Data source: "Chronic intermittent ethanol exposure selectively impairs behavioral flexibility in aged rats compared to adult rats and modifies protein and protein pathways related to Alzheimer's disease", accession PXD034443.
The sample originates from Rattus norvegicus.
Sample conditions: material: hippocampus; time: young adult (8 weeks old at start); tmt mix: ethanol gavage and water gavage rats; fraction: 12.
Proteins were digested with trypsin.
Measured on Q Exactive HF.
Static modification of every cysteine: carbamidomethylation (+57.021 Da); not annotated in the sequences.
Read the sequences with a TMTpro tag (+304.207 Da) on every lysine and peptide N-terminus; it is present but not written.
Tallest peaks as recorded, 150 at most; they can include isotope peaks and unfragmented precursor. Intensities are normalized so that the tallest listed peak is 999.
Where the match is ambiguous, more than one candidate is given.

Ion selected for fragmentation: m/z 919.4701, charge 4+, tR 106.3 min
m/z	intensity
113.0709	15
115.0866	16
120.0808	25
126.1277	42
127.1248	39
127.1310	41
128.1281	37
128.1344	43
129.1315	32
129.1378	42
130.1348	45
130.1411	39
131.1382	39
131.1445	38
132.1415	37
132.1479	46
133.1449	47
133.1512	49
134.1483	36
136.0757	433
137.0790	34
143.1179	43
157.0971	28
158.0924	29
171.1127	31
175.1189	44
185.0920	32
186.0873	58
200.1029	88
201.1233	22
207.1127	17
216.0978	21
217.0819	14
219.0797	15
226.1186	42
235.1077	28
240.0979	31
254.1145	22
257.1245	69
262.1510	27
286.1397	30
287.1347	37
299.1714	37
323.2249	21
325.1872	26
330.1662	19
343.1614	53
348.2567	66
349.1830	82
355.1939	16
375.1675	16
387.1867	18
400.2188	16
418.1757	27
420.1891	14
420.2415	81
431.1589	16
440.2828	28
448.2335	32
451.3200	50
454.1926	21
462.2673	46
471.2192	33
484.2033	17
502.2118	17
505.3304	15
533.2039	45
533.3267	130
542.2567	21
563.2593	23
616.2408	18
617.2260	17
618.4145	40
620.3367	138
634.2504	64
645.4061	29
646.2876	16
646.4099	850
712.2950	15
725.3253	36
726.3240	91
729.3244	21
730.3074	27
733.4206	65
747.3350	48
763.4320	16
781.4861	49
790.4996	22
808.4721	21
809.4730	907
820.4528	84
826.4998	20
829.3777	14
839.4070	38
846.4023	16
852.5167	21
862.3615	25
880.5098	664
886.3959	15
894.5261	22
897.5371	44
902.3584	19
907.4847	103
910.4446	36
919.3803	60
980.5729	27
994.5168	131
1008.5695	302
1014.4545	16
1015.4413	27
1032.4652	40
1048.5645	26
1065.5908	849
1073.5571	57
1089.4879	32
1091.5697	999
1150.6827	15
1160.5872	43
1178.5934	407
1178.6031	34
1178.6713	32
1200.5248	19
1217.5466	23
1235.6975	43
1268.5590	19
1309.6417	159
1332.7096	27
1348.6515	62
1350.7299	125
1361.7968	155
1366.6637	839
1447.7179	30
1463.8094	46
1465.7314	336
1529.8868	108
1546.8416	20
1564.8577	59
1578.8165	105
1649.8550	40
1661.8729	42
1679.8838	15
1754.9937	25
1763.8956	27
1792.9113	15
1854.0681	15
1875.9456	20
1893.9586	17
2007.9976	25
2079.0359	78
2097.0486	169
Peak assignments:
175.1189  y1 +R
262.1510  y2 +S
349.1830  y3 +S
462.2673  y4 +L
620.3367  y6 +SA
733.4206  y7 +L
820.4528  y8 +S
907.4847  y9 +S
994.5168  y10 +S
1091.5697  y11 +P
1178.6031  y12 +S
1309.6417  y13 +M
1366.6637  y14 +G
1465.7314  y15 +V
1578.8165  y16 +L
1649.8550  y17 +A
1763.8956  y18 +N
420.2415  b1 +D
533.3267  b2 +L
646.4099  b3 +L
809.4730  b4 +Y
880.5098  b5 +A
1008.5695  b6 +Q
1065.5908  b7 +G
1178.6713  b8 +L
1235.6975  b9 +G
1350.7299  b10 +D
1463.8094  b11 +I
1564.8577  b12 +T
1679.8838  b13 +D
2097.0486  b17
158.0924  y1-NH3
1073.5571  y11-H2O
1160.5872  y12-H2O
1348.6515  y14-H2O
1447.7179  y15-H2O
1048.5645  b7-NH3
1332.7096  b10-H2O
1546.8416  b12-H2O
1661.8729  b13-H2O
1792.9113  b14-H2O
1893.9586  b15-H2O
2007.9976  b16-H2O
2079.0359  b17-H2O
505.3304  a2
618.4145  a3
852.5167  a5
980.5729  a6
1150.6827  a8
143.1179  int(GL-CO)
157.0971  int(VG)
171.1127  int(GL)
185.0920  int(SP)
186.0873  int(QG)
200.1029  int(AQ)
201.1233  int(SL)
207.1127  int(YA-CO)
216.0978  int(TN)
217.0819  int(TD)
219.0797  int(MS)
235.1077  int(YA)
257.1245  int(AQG)
286.1397  int(LGD)
287.1347  int(TNA)
299.1714  int(QGL)
330.1662  int(DIT)
343.1614  int(GLGD)
375.1675  int(VGMS)
387.1867  int(GDIT)
400.2188  int(TNAL)
418.1757  int(MTNA)
420.1891  int(YAQG)
136.0757  Imm-Y
126.1277  tag reporter
127.1248  tag reporter
127.1310  tag reporter
128.1281  tag reporter
128.1344  tag reporter
129.1315  tag reporter
129.1378  tag reporter
130.1348  tag reporter
130.1411  tag reporter
131.1382  tag reporter
131.1445  tag reporter
132.1415  tag reporter
132.1479  tag reporter
133.1449  tag reporter
133.1512  tag reporter
134.1483  tag reporter
137.0790  Imm-Y M+1
Likeliest peptide: DLLYAQGLGDITDMTNALVGMSPSSSLSALSSR
Estimated confidence: 99%
Formula: C150[13C]7H261N39[15N]2O55S2
Theoretical neutral mass: 3673.8504 Da
Precursor error: +0.3 ppm
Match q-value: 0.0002
Protein match: plus-end-directed kinesin ATPase (Kif1a, A0A8L2QJN2)
Observed mass: 3673.851 Da